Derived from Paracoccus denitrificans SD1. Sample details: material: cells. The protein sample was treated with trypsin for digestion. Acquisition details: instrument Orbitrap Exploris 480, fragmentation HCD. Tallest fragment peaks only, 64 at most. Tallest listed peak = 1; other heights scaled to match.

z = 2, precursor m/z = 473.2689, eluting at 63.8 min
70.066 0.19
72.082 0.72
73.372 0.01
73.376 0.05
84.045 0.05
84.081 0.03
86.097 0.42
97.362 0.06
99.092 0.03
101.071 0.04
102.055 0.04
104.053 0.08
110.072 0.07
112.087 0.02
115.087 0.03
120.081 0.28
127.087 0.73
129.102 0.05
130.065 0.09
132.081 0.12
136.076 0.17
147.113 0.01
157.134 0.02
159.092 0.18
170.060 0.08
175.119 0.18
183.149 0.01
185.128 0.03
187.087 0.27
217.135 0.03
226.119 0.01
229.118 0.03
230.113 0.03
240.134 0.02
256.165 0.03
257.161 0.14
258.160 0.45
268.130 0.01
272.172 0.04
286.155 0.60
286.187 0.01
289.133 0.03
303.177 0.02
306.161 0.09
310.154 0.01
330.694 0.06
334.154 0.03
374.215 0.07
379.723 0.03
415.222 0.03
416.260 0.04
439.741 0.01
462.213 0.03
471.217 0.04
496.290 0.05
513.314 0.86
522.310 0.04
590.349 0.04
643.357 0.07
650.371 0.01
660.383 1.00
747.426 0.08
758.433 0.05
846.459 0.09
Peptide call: VWFPIQR (almost certain)
Intensity explained: 68%
From protein: ABC transporter related protein (Pden_1804, A1B307)
Species: Paracoccus denitrificans
Observed mass: 944.523 Da
Stretches of unproven order: none
Assignments: P immonium at 70.07, V immonium at 72.08, Q-NH3 immonium at 84.05, L/I immonium at 86.10, Q immonium at 101.07, R-NH3 immonium at 112.09, F immonium at 120.08, W immonium at 159.09, y1 at 175.12, y4 2+ at 257.16, a2 at 258.16, b2 at 286.16, y2 at 303.18, WF-CO internal at 306.16, y5 2+ at 330.69, WF internal at 334.15, y6-NH3 2+ at 415.22, y3 at 416.26, y4-NH3 at 496.29, y4 at 513.31, b5 at 643.36, y5 at 660.38, y6 at 846.46